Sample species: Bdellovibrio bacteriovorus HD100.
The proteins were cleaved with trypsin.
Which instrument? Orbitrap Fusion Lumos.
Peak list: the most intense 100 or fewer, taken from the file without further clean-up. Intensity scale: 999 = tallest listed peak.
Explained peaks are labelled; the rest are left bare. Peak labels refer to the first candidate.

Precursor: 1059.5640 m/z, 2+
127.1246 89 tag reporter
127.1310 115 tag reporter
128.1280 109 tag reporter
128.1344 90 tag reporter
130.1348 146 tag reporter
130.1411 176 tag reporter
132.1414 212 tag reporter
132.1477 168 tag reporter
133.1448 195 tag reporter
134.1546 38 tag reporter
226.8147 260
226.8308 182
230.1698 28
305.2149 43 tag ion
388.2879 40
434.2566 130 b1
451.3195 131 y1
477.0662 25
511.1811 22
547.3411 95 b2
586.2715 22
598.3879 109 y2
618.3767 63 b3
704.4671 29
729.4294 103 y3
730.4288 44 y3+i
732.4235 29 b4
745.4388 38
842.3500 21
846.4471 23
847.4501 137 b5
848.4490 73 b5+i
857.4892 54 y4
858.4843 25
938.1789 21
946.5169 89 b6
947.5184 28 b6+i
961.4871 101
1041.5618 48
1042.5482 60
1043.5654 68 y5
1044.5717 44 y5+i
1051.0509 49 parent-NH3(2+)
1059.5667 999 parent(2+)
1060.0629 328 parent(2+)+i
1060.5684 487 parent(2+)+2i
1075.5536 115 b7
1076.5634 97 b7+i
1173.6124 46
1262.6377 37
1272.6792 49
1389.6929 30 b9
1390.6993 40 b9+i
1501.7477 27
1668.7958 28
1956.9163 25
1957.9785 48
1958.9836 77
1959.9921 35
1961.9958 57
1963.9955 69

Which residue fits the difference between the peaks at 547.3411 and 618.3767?
Taking the difference yields 71.0356, in agreement with alanine (A), residue mass 71.0371.

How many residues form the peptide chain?
Residue count: 12.

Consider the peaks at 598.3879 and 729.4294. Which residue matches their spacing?
Spacing 131.0415 -> methionine (M), residue mass 131.0405.

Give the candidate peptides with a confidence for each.
(+304.21)-ELANDVEWQMFK(+304.21) [very high, 99%]

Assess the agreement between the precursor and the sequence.
The mass error is +1.0 ppm, as the calculated m/z is 1059.5629.

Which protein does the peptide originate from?
Alpha-beta hydrolase superfamily protein (Bd0201, Q6MR93), residues 118 to 129.

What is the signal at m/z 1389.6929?
m/z 1389.6929 corresponds to b9, i.e. the first 9 residues (ELANDVEWQ), charge 1+.